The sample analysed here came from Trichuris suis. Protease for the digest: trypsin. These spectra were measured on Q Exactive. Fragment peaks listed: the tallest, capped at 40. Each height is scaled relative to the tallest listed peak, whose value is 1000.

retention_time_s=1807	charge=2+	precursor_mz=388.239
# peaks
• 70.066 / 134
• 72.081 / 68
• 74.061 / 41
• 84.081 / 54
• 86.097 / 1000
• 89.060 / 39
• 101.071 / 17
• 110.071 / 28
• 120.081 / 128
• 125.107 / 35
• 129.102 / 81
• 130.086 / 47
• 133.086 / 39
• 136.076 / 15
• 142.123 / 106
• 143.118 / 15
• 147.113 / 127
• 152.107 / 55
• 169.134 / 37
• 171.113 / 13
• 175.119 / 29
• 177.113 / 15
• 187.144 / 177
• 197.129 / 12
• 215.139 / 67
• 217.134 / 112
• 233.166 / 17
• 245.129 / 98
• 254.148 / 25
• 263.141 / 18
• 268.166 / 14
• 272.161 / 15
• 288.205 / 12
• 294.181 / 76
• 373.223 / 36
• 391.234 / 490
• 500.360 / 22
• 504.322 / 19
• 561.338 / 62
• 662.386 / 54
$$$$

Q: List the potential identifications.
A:
1. LTGLPFK, 0.99

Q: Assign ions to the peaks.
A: 70.066 is imm(P), 74.061 is imm(T), 84.081 is imm(K-NH3), 86.097 is imm(L/I), 120.081 is imm(F), 129.102 is y1-H2O, 130.086 is y1-NH3, 143.118 is internal GL-CO, 147.113 is y1, 171.113 is internal GL, 187.144 is a2, 197.129 is b2-H2O, 215.139 is b2, 217.134 is internal PF-CO, 245.129 is internal PF, 254.148 is b3-H2O, 268.166 is internal GLP, 272.161 is b3, 294.181 is y2, 373.223 is y3-H2O, 391.234 is y3, 504.322 is y4, 561.338 is y5, 662.386 is y6

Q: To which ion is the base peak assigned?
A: The peak at m/z 86.097 belongs to imm(L/I), i.e. the immonium ion of leucine or isoleucine.

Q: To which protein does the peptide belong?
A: fumarate hydratase (M513_11547, A0A085LRI7), residues 1381 to 1387; it is shared, with other genes numbering 1.

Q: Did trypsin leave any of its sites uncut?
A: No missed sites.